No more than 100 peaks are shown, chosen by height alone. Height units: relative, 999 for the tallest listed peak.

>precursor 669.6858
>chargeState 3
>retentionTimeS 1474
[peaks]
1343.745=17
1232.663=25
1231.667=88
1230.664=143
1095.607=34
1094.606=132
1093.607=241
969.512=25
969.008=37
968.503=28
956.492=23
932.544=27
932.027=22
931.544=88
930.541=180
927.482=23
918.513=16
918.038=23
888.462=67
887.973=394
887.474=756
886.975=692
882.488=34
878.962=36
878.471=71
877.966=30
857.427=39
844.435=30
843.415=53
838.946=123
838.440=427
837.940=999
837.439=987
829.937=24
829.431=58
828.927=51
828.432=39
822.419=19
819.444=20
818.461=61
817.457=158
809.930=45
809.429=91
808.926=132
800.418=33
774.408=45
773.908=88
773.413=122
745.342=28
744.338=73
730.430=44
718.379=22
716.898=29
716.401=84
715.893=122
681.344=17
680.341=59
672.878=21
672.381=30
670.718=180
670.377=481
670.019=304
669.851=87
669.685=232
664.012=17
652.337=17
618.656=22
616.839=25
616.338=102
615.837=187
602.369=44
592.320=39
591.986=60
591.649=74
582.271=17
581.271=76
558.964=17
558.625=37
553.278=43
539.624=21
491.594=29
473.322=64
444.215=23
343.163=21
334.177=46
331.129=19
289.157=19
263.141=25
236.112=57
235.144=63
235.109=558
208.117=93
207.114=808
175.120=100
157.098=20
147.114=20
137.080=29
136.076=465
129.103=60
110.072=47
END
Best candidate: AYVGADSLHYLSQEGLKR
Confidence: 0.99
Formula: C89H139N25O28
Mass error: +6.7 ppm
Backbone bonds with an ion: 15 of 17
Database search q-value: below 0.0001
From protein: Amidophosphoribosyltransferase (purF, A0A8S0X4Q0)
Taxon: Acididesulfobacillus acetoxydans
Observed mass: 2006.036 Da
Residues the ladder does not order: G15-K17
Fragment assignments: y15++ M+1 at 837.940, y15++ at 837.439, a2+ at 207.114, y16++ M+1 at 887.474, y16++ at 886.975, b2+ at 235.109, imm. Y at 136.076, y15++ M+2 at 838.440, y16++ M+2 at 887.973, precursor+++ M+1 at 670.019, y9+ at 1093.607, precursor+++ at 669.685, y10++ at 615.837, y8+ at 930.541, y7+ at 817.457, y10+ at 1230.664, y14++ at 808.926, y9+ M+1 at 1094.606, y15++ M+3 at 838.946, y13++ at 773.413, y12++ at 715.893, y10++ M+1 at 616.338, y1+ at 175.120, a2+ M+1 at 208.117, y14++ M+1 at 809.429, y13++ M+1 at 773.908, y8+ M+1 at 931.544, y10+ M+1 at 1231.667, y12++ M+1 at 716.401, y16+++ at 591.649, y16-NH3++ at 878.471, y4+ at 473.322, int YV-CO at 235.144, y7+ M+1 at 818.461, y16+++ M+1 at 591.986, int VG-CO at 129.103, y15-NH3++ M+1 at 829.431, b2+ M+1 at 236.112, y15-NH3++ at 828.927, imm. H at 110.072, b3+ at 334.177, y13++ M+2 at 774.408, y14++ M+2 at 809.930, y6+ at 730.430, y5+ at 602.369, y16+++ M+2 at 592.320, y15-H2O++ at 828.432, y17++ M+1 at 969.008, y15+++ at 558.625, y9+ M+2 at 1095.607, y11++ at 672.381, y16-H2O++ at 877.966, y12++ M+2 at 716.898, imm. Y M+1 at 137.080, y17++ at 968.503, y8+ M+2 at 932.544, y10++ M+2 at 616.839, y10+ M+2 at 1232.663, y17++ M+2 at 969.512, int YV at 263.141, y15-NH3++ M+2 at 829.937, int VGAD at 343.163, y11++ M+1 at 672.878, int VG at 157.098, int GADS at 331.129, precursor-NH3+++ at 664.012, y11+ at 1343.745, y15+++ M+1 at 558.964

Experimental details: The sample was prepared from Acididesulfobacillus acetoxydans. Sample details: strain: DSM 29876; material: cells; medium: anoxic basal medium with glycerol and yeast extract; time: mid-exponential phase; treatment: sulfate as electron acceptor (20 mM sulfate). The enzyme used for digestion was trypsin. Mass spectrometer: Orbitrap Exploris 480. Fragmentation method: HCD.